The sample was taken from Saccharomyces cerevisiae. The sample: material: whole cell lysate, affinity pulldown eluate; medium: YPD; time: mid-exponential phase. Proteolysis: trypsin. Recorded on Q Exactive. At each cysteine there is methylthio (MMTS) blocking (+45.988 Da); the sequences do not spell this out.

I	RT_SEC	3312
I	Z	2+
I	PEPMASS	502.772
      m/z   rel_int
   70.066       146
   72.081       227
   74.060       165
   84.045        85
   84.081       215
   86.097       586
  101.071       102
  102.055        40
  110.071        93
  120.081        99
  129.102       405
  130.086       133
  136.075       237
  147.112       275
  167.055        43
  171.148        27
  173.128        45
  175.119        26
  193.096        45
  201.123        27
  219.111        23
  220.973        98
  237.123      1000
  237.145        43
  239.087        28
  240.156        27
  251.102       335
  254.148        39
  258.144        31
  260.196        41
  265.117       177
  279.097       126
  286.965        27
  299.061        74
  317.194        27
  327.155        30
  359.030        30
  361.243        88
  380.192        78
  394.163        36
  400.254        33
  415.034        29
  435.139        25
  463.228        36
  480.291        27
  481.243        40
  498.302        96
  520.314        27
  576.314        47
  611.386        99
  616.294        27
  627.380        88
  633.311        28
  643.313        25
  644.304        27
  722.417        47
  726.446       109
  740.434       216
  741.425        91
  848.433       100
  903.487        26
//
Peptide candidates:
- TYEIHTLK | 99%
Modifications: none; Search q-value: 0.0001; Protein: Mitofusin FZO1 (FZO1, P38297); Protein's organism: Saccharomyces cerevisiae; Order not fixed by the main ion series: none
Assignments: a2 = 237.123 | Imm-L/I = 86.097 | y1-18 = 129.102 | y1 = 147.112 | Imm-Y = 136.075 | y6 = 740.434 | Imm-K-17 = 84.081 | b2 = 265.117 | a1 = 74.060 | y1-17 = 130.086 | y5 = 611.386 | y4 = 498.302 | Imm-H = 110.071 | y3 = 361.243 | Imm-E-18 = 84.045 | int. EIH = 380.192 | y6-18 = 722.417 | y2 = 260.196 | Imm-E = 102.055 | b3 = 394.163 | y4-18 = 480.291 | b5 = 644.304 | y7 = 903.487